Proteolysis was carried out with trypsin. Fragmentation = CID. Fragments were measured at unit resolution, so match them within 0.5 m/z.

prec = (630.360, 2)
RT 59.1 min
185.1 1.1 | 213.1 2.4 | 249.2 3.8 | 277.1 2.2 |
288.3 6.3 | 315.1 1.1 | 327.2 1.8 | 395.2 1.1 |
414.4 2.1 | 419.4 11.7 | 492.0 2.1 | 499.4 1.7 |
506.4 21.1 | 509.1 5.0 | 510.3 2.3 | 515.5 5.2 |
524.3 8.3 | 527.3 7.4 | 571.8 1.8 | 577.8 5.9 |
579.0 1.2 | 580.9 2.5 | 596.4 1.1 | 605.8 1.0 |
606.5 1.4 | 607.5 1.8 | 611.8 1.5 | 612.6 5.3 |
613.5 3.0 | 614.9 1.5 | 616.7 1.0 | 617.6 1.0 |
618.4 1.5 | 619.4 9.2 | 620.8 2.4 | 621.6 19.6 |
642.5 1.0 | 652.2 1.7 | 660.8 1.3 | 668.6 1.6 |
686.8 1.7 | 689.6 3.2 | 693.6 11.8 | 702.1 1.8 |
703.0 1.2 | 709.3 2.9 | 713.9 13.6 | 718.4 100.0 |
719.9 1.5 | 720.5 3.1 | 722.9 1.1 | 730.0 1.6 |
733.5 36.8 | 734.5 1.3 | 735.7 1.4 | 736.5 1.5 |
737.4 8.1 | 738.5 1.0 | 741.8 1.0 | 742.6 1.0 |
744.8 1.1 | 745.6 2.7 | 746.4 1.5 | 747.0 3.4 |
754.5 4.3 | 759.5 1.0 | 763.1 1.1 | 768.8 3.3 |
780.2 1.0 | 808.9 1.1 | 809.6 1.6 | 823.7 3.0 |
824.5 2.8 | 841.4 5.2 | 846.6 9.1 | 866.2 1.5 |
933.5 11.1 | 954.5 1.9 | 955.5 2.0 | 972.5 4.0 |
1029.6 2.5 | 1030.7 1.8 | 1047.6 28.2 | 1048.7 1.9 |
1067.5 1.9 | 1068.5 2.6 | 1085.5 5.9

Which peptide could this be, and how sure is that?
VLNSLNLSMIR - firm, 99%

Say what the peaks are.
b2 at 213.1; y2 at 288.3; b4 at 414.4; y3 at 419.4; y4 at 506.4; y9^2 at 524.3; b5 at 527.3; y10^2 at 580.9; y5 at 619.4; precursor-H2O^2 at 621.6; y6 at 733.5; y6 13C at 734.5; b7-NH3 at 737.4; b7-NH3 13C at 738.5; b7 at 754.5; b8 at 841.4; y7 at 846.6; y8 at 933.5; b9-NH3 at 955.5; b9 at 972.5; y9-H2O at 1029.6; y9-H2O 13C at 1030.7; y9 at 1047.6; y9 13C at 1048.7; b10-NH3 at 1068.5; b10 at 1085.5